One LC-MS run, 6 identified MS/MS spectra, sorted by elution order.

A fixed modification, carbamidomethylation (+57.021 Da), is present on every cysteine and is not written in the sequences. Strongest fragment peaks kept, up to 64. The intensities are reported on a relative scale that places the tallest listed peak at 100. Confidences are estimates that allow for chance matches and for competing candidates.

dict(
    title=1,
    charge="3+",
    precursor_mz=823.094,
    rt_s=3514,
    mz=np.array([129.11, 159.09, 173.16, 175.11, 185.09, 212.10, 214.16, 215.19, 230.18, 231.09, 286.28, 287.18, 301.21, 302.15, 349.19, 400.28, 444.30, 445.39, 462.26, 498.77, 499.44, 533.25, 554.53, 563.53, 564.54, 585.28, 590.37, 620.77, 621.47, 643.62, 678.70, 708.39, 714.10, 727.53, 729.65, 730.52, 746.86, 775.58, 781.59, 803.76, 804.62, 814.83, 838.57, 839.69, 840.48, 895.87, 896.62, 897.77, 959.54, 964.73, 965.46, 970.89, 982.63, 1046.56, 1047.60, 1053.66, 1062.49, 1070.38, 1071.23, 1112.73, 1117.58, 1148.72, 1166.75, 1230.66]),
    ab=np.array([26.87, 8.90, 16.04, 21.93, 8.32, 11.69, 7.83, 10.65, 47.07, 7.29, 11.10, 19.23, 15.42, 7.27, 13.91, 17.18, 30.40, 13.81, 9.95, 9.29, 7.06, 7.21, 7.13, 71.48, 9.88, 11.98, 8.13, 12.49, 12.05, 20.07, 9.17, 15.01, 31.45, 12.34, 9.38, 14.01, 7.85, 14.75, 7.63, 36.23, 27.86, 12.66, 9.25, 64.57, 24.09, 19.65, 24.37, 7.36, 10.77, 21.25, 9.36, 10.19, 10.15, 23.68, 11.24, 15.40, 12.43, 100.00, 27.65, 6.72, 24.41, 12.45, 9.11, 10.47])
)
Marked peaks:
* 1070.38 = y(20)^2+
* 563.53 = y(10)^2+
* 839.69 = y(16)^2+
* 230.18 = b(3)
* 803.76 = y(15)^2+
* 714.10 = y(20)^3+
* 444.30 = y(4)
* 840.48 = y(8)
* 175.11 = y(1)
* 964.73 = y(18)^2+
* 643.62 = y(18)^3+
* 895.87 = y(17)^2+
* 173.16 = b(2) or y(3)^2+
* 301.21 = a(4)
* 775.58 = y(14)^2+
* 212.10 = b(3)-H2O
* 498.77 = y(9)^2+
* 678.70 = y(12)^2+
* 746.86 = y(21)^3+
* 214.16 = y(2)-H2O
* 1112.73 = b(12)
Top hit: TAGVPNHLAGPPDDERIPADVLGR (confident, 99%)

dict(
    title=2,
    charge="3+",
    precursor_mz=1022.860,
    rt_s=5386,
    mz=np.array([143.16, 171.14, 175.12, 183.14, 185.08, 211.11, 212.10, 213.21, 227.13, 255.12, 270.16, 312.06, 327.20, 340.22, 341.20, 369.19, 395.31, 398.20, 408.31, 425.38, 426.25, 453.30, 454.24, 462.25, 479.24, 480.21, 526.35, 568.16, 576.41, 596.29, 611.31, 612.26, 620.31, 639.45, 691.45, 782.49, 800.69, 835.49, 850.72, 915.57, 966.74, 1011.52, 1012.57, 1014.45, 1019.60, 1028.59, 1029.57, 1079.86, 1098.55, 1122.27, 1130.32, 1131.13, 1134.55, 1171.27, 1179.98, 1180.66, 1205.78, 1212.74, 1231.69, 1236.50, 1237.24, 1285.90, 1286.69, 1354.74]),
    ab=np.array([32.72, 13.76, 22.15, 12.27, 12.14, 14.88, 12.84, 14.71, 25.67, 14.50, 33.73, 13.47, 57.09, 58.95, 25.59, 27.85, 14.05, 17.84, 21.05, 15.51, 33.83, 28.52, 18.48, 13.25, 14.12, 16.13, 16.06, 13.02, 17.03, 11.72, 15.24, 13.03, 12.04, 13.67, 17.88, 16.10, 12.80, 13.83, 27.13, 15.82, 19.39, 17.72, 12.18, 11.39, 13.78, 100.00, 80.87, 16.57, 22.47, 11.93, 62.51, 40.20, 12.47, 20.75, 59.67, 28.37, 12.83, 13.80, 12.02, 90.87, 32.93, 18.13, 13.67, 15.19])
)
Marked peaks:
* 1028.59 = y(8)
* 1236.50 = y(21)^2+
* 1029.57 = y(8) isotope
* 1130.32 = y(19)^2+
* 1179.98 = y(20)^2+
* 143.16 = a(2)
* 850.72 = y(14)^2+
* 175.12 = y(1)
* 1285.90 = y(22)^2+
* 691.45 = b(8)-H2O
* 1079.86 = y(18)^2+
* 1354.74 = y(11)
* 479.24 = b(6)-H2O
* 171.14 = b(2)
* 596.29 = b(7)
Top hit: AVGPGDVIVTTEVEHHANLVPWQELAER (probable, 90%)

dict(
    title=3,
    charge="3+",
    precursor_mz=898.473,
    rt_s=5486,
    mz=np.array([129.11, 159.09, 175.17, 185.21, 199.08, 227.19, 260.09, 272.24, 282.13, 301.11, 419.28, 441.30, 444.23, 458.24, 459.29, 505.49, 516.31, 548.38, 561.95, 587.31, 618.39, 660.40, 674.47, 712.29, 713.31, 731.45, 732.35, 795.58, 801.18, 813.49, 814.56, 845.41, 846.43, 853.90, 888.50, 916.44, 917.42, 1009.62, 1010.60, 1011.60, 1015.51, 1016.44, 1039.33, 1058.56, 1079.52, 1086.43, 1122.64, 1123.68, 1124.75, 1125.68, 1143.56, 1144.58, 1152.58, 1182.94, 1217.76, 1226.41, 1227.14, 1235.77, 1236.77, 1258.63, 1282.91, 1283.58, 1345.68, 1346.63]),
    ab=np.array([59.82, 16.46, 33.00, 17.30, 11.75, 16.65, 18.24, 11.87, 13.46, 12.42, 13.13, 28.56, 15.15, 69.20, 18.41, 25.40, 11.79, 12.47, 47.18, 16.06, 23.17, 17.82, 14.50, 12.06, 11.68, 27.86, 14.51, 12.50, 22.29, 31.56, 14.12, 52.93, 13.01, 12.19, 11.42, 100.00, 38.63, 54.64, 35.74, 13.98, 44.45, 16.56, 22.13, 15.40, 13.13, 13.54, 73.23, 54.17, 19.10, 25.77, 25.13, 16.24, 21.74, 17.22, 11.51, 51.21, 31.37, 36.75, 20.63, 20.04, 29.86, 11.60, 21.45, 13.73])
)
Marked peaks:
* 916.44 = y(8)
* 1122.64 = b(10)
* 458.24 = y(3)
* 1009.62 = b(9)
* 1123.68 = b(10) isotope
* 845.41 = y(7)
* 561.95 = b(10)^2+
* 1015.51 = y(9)
* 917.42 = y(8) isotope
* 1235.77 = b(11)
* 175.17 = y(1)
* 813.49 = b(7)
* 731.45 = y(6)
* 505.49 = b(9)^2+
* 1143.56 = y(11)
* 618.39 = b(11)^2+
* 1345.68 = y(13)
* 1236.77 = b(11) isotope
* 1258.63 = y(12)
* 459.29 = y(3) isotope
* 185.21 = b(2)
* 1016.44 = y(9) isotope
* 159.09 = imm W
* 1144.58 = y(11) isotope
* 587.31 = y(4)
* 732.35 = y(6) isotope
* 674.47 = y(5)
* 814.56 = b(7) isotope
* 1346.63 = y(13) isotope
* 1086.43 = y(10)
* 846.43 = y(7) isotope
* 795.58 = b(15)-H2O^2+ or b(7)-H2O
* 712.29 = b(6)
* 1217.76 = b(11)-H2O
Top hit: IAINYHTPVIILSDGAVANGSEPWR (confident, 99%)

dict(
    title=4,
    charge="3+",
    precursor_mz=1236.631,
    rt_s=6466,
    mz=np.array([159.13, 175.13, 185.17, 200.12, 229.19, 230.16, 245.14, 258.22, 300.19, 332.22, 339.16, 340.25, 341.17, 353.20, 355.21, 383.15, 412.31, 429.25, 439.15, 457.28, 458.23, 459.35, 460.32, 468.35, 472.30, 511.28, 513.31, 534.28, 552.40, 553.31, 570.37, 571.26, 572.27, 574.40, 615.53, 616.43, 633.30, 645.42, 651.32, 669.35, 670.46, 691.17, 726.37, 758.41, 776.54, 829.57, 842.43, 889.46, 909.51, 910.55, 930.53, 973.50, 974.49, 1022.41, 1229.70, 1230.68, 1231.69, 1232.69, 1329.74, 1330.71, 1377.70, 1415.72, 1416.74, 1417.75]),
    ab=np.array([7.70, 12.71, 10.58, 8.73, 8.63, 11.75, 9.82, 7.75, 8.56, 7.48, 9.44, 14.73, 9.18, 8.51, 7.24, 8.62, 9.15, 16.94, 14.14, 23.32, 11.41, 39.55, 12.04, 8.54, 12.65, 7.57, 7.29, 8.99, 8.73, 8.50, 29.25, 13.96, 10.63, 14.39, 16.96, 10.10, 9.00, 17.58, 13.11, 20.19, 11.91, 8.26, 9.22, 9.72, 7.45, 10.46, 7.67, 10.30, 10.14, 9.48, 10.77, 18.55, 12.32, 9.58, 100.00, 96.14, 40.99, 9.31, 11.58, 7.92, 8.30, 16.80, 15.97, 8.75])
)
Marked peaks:
* 1229.70 = y(13)
* 1230.68 = y(13) isotope
* 459.35 = y(5)
* 570.37 = b(7)
* 457.28 = b(6)
* 669.35 = b(8)
* 645.42 = y(7)
* 615.53 = y(13)^2+
* 429.25 = a(6)
* 1415.72 = y(15)
* 1416.74 = y(15) isotope
* 340.25 = b(5)-H2O
* 574.40 = y(6)
* 571.26 = b(7) isotope
* 175.13 = y(1)
* 460.32 = y(5) isotope
* 230.16 = b(3)
* 930.53 = y(10)
* 829.57 = y(9)
* 889.46 = b(10)
* 758.41 = y(8)
* 726.37 = b(9)
* 552.40 = b(7)-H2O
* 229.19 = y(2)-NH3 or b(6)^2+
* 300.19 = y(3)-NH3
* 1377.70 = b(16)
* 159.13 = b(2)
Top hit: TGAAGVIVGYGSTSGVTTSDEVLGISVPMATAIADAAAAR (probable, 90%)

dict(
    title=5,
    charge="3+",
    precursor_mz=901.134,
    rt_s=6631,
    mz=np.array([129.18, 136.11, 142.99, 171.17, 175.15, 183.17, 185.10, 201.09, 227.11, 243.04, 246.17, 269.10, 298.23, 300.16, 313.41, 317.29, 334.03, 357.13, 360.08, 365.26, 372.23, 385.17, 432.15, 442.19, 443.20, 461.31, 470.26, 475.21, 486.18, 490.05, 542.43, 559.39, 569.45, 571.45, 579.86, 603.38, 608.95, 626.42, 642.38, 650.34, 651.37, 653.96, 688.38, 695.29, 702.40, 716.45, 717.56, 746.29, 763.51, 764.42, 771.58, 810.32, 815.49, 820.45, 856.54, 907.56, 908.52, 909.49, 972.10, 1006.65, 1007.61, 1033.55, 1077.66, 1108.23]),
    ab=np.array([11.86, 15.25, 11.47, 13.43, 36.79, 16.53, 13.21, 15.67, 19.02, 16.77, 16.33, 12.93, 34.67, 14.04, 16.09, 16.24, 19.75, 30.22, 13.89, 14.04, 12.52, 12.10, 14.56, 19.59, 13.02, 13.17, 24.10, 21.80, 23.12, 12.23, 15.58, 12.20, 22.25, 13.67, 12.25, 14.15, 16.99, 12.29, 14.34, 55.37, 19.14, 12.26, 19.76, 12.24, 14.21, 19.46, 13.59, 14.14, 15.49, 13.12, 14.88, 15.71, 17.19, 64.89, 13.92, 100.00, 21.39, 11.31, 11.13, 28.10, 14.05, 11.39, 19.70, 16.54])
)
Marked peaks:
* 907.56 = y(9)
* 820.45 = y(8)
* 650.34 = y(6)
* 175.15 = y(1)
* 357.13 = b(4)
* 1006.65 = y(10)
* 470.26 = b(5)
* 569.45 = b(6)
* 908.52 = y(9) isotope
* 688.38 = a(7)
* 1077.66 = y(11)
* 716.45 = b(7)
* 651.37 = y(6) isotope
* 815.49 = b(8)
* 246.17 = y(2)
* 317.29 = y(3)
* 763.51 = y(7)
* 136.11 = imm Y
* 1007.61 = y(10) isotope
* 300.16 = y(3)-NH3
* 129.18 = b(2)
Top hit: AGLDIVFVPEAYSFDAVSGLGYLAAR (confident, 99%)

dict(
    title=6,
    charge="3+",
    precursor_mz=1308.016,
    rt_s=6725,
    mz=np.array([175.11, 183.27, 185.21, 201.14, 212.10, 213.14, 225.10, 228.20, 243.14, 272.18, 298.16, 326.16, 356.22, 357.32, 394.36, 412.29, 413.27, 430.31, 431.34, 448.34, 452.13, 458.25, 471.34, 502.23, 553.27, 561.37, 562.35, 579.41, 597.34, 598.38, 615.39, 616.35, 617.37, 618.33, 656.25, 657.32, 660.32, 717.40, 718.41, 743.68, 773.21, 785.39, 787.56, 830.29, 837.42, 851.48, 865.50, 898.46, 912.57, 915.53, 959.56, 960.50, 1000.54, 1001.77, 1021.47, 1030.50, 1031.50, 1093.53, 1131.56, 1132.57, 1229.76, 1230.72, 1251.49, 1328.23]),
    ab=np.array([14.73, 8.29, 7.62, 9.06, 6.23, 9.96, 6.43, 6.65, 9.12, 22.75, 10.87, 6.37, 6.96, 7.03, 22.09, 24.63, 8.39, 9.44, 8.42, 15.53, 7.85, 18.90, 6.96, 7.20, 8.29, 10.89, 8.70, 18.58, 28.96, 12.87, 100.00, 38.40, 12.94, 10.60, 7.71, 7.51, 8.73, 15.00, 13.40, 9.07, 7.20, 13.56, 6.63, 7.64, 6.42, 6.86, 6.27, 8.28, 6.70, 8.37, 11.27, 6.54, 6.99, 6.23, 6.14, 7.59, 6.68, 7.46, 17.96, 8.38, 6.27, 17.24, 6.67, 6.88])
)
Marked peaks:
* 412.29 = a(4)
* 272.18 = y(2)
* 458.25 = y(3)
* 1131.56 = y(10)
* 1230.72 = y(11)
* 717.40 = y(6)
* 175.11 = y(1)
* 959.56 = y(8)
* 298.16 = a(3)
* 213.14 = b(2)
* 660.32 = y(5)
* 1132.57 = y(10) isotope
* 830.29 = y(7)
* 185.21 = a(2)
* 1030.50 = y(9)
* 1000.54 = y(18)^2+
* 851.48 = b(8)
* 960.50 = y(8) isotope
* 326.16 = b(3)
Top hit: LVLNQLGLSDVVTTPEAATDAELIDLVTAELGSDWPR (probable, 90%)

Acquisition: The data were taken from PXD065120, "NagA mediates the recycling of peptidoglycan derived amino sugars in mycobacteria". The sample under study is from Mycolicibacterium smegmatis. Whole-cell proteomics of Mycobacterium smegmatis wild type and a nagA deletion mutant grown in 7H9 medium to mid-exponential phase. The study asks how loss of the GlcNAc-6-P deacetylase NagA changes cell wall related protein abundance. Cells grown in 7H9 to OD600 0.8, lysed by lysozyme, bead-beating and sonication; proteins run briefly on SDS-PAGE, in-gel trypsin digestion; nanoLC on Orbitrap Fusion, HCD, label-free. Sample details: material: whole cells; medium: Middlebrook 7H9; time: mid-exponential phase (OD600 0.8); genotype: wild type. Digestion protease: trypsin. MS used: Orbitrap Fusion. MS2 resolution: low (0.5 m/z tolerance).